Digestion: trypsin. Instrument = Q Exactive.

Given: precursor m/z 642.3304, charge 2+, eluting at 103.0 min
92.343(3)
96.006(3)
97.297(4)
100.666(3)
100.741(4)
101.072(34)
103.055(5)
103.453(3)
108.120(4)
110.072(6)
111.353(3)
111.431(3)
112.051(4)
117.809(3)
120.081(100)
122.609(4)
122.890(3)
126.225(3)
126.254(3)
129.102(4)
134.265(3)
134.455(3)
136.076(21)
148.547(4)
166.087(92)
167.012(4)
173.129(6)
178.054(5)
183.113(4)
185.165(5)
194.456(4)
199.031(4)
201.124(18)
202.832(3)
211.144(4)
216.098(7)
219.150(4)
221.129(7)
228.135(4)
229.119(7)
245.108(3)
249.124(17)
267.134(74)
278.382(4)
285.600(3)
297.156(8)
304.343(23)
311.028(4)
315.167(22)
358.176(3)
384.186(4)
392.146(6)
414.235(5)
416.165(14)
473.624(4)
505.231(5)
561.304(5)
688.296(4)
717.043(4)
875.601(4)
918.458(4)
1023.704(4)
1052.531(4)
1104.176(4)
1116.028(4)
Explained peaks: y1 166.087, y2 267.134, b3 315.167, b4 414.235, b5 561.304, b8 918.458, y2-H2O 249.124, b3-H2O 297.156, internal VT-CO 173.129, internal VT-H2O 183.113, internal VT 201.124, internal SQ 216.098, internal QV 228.135, internal DL 229.119, internal FED 392.146, internal FEDL 505.231, imm Q 101.072, imm F 120.081
Sequence: VSQVFEDLVTF
Est. probability: 99%
Theoretical neutral mass: 1282.6445 Da
Neutral mass: 1282.646 Da
Stretches of unproven order: V1-Q3, E6-L8